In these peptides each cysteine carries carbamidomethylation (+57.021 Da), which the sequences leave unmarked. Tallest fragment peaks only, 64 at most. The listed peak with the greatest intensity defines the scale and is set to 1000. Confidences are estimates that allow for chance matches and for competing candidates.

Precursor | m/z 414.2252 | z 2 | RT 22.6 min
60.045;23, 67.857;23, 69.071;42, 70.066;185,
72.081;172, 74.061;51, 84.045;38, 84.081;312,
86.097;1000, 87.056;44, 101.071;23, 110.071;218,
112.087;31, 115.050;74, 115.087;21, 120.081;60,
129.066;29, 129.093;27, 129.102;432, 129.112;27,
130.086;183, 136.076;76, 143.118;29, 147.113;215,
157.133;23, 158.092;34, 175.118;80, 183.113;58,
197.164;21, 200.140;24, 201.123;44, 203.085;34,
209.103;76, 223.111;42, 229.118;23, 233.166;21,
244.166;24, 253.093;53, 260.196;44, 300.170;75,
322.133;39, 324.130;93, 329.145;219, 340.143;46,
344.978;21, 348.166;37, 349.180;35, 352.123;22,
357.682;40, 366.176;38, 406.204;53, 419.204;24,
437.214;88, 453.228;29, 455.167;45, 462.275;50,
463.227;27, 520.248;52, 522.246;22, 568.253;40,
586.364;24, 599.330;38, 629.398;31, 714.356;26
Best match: LDHAMIK
Reliability: 99%
Mods: none
Molecular formula: C36H62N10O10S
Calculated mass: 826.4371 Da
Mass error: -1.5 ppm
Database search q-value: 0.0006
Neutral mass: 826.436 Da
Termini: one end was not made by the enzyme
What each peak is:
60.045;23 "none", 67.857;23 "none", 69.071;42 "none", 70.066;185 "none",
72.081;172 "none", 74.061;51 "none", 84.045;38 "none", 84.081;312 "immonium K-NH3",
86.097;1000 "immonium L/I", 87.056;44 "none", 101.071;23 "none", 110.071;218 "immonium H",
112.087;31 "none", 115.050;74 "none", 115.087;21 "none", 120.081;60 "none",
129.066;29 "none", 129.093;27 "none", 129.102;432 "y1-H2O", 129.112;27 "none",
130.086;183 "y1-NH3", 136.076;76 "none", 143.118;29 "none", 147.113;215 "y1",
157.133;23 "none", 158.092;34 "none", 175.118;80 "none", 183.113;58 "none",
197.164;21 "none", 200.140;24 "none", 201.123;44 "a2", 203.085;34 "int(AM)",
209.103;76 "int(HA)", 223.111;42 "none", 229.118;23 "b2", 233.166;21 "none",
244.166;24 "none", 253.093;53 "int(DH)", 260.196;44 "y2", 300.170;75 "y5++",
322.133;39 "none", 324.130;93 "int(DHA)", 329.145;219 "none", 340.143;46 "int(HAM)",
344.978;21 "none", 348.166;37 "b3-H2O", 349.180;35 "none", 352.123;22 "none",
357.682;40 "y6++", 366.176;38 "b3", 406.204;53 "none", 419.204;24 "b4-H2O",
437.214;88 "b4", 453.228;29 "int(HAMI)", 455.167;45 "int(DHAM)", 462.275;50 "y4",
463.227;27 "none", 520.248;52 "none", 522.246;22 "none", 568.253;40 "b5",
586.364;24 "none", 599.330;38 "y5", 629.398;31 "none", 714.356;26 "y6"

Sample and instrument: The enzyme used for digestion was trypsin. Spectra were recorded on Q Exactive using HCD fragmentation.